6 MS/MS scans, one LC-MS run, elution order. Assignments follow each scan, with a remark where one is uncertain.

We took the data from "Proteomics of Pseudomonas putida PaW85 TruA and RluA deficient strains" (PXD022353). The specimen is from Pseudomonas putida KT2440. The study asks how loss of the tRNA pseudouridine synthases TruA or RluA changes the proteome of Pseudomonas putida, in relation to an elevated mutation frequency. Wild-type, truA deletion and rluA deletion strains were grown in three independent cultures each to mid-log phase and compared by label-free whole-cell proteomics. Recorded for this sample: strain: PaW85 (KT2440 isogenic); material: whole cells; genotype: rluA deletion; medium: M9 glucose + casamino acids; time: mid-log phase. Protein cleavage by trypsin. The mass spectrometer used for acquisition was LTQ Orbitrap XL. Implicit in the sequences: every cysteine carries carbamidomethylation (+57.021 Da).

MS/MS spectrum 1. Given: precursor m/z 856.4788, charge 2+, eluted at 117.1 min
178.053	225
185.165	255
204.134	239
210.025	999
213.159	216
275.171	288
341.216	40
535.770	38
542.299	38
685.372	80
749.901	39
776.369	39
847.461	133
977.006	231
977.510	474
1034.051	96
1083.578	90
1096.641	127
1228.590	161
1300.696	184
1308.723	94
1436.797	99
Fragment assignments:
204.13	y2 +GK
275.17	y3 +A
749.90	y14^2+
213.16	b2 +VL
1308.72	b12
185.17	a2
847.46	parent-17^2+
Call: VLEQAQGIRELAQAGK picked at isotope +1
Certainty: good

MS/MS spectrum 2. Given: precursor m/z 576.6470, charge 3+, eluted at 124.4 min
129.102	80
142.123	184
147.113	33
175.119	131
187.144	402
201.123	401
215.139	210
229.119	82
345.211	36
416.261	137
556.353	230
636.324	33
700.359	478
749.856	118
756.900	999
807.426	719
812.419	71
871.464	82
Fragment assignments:
175.12	y1 +R
416.26	y3 +QL
636.32	y10^2+
700.36	y11^2+ +Q
756.90	y12^2+ +L
807.43	y13^2+ +T
215.14	b2 +LT
187.14	a2
Call: LTLQRPQVMEDQLR picked at isotope +1
Certainty: good

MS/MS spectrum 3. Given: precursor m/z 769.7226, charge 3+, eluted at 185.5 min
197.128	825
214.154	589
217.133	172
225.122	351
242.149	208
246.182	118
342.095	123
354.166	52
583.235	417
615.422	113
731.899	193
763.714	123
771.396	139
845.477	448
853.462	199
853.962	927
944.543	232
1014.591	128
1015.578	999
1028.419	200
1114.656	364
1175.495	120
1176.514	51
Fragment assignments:
246.18	y2 +VK
615.42	y6
845.48	y8 +N(deam)D
944.54	y9 +V
1015.58	y10 +A
1114.66	y11 +V
731.90	y14^2+ +SNF
853.96	y16^2+ +PF
242.15	b2 +QL
225.12	b2-17
354.17	b3-17
583.24	b5-18
1028.42	b9-18
1175.50	b10-18
214.15	a2
763.71	parent-18^3+
Call: QLEDDPFSNFVAVN(deam)DKGAIVK
Certainty: good

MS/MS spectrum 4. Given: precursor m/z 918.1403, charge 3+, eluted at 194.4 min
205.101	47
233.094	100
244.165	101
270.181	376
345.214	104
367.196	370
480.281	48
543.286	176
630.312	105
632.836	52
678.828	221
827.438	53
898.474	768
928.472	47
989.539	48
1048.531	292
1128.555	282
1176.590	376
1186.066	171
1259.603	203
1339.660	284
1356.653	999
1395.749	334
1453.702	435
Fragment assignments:
244.17	y2 +PK
345.21	y3 +T
928.47	y8
1128.56	y10 +EA
1259.60	y11 +M
1356.65	y12 +P
678.83	y12^2+
827.44	b8
898.47	b9 +A
1395.75	b14
632.84	b13-18^2+
Call: AN(deam)GTRLNVAPSISLPMEASYGYITPK picked at isotope +1
Certainty: fair
Next best: ANGTRLN(deam)VAPSISLPMEASYGYITPK picked at isotope +1 (speculative)

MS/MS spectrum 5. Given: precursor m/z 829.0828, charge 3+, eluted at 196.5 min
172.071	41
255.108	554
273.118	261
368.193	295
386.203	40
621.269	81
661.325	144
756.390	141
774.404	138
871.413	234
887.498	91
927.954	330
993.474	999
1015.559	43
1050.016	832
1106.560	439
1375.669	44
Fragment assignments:
621.27	y5
871.41	y7 +HL
756.39	y12^2+
927.95	y15^2+ +IDD
993.47	y16^2+ +M
1050.02	y17^2+ +I
1106.56	y18^2+ +L
172.07	b2 +NG
273.12	b3 +T
386.20	b4 +L
255.11	b3-18
368.19	b4-18
Call: NGTLIMIDDERILEHLSEEEK picked at isotope +1
Certainty: tentative
Next best: NGTLIMIDDERILEHLTDEEK picked at isotope +1 (tentative)
Different peptides fit this precursor.

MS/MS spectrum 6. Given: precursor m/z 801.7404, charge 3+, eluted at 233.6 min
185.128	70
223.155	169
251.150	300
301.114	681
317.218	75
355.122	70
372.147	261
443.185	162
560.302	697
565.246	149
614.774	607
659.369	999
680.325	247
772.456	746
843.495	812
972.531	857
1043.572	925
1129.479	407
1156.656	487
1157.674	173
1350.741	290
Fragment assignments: nothing assigned
Call: unidentified